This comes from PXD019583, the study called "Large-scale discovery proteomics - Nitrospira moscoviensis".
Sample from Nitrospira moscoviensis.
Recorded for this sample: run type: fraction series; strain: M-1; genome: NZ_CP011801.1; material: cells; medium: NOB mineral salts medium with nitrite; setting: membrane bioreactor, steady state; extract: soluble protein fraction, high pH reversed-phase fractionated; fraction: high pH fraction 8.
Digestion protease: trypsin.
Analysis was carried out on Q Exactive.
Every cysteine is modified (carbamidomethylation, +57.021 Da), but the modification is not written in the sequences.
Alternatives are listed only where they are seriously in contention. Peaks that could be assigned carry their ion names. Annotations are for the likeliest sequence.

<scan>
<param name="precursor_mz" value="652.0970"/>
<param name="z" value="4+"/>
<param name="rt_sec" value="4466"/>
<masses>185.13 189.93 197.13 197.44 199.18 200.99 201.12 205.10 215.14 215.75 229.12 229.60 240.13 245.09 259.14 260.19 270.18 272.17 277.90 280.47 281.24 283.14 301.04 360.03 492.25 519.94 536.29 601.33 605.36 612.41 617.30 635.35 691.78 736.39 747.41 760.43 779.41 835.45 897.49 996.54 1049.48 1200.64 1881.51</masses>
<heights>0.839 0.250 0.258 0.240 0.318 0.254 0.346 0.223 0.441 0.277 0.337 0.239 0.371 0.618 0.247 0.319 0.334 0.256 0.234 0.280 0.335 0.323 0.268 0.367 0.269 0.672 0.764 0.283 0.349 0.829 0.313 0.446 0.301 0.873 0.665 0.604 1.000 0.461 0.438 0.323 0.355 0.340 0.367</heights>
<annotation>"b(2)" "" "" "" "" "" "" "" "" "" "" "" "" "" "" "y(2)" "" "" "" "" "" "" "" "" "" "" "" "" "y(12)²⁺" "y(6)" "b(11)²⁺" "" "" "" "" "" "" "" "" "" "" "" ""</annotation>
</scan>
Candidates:
1) AIDAYDKVELDYPGSEKVPAALLK [0.60]
2) something unlisted [0.40]
Observed mass: 2604.359 Da